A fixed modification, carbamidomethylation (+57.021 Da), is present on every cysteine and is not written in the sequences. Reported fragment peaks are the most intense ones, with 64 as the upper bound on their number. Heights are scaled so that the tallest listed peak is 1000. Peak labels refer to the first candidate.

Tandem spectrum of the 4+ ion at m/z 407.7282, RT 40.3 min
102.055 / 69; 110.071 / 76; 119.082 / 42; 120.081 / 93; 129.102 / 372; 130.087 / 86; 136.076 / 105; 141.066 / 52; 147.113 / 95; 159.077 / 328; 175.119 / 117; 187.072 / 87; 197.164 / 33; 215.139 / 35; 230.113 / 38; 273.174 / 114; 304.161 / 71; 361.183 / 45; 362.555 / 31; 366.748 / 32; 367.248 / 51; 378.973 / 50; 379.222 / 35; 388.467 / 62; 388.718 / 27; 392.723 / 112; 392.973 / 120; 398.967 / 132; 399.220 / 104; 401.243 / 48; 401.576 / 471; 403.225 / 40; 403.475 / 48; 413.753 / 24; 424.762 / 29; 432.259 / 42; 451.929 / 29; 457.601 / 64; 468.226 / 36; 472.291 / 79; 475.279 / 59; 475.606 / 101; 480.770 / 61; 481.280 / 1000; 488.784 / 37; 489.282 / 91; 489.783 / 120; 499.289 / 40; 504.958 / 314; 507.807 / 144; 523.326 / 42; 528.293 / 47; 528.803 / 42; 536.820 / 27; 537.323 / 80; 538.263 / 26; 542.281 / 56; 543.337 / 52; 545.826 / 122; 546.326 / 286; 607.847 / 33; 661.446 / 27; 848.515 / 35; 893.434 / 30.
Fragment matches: 175.12 = y1 | 304.16 = y2 | 432.26 = y3 | 273.17 = y4 2+ | 472.29 = y7 2+ | 507.81 = y8 2+ | 362.56 = y9 3+ | 607.85 = y10 2+ | 457.60 = y11 3+ | 481.28 = y12 3+ | 504.96 = y13 3+ | 378.97 = y13 4+ | 187.07 = b2 | 542.28 = b10 2+ | 499.29 = y8-NH3 2+ | 159.08 = a2 | 230.11 = a3 | 403.23 = prec-H2O 4+ | 403.48 = prec-NH3 4+ | 102.06 = immonium E | 379.22 = y13 4+ 13C
Peptide: DAAREAALREIKER
Conf.: 99%
Molecular formula: C67H118N24O23
Calculated monoisotopic mass: 1626.8802 Da
Precursor error: +2.2 ppm
Explained intensity: 44%
Bonds covered: 11 of 13
Precursor neutral mass: 1626.884 Da
Residues whose order the peaks leave open: L8-E10

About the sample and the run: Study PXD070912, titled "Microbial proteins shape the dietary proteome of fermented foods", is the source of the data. Sample details: material: tempeh; extract: SDS lysate, S-Trap tryptic peptides. Peptides were produced with trypsin as the protease. The instrument was Orbitrap Exploris 480, and the fragmentation method was HCD.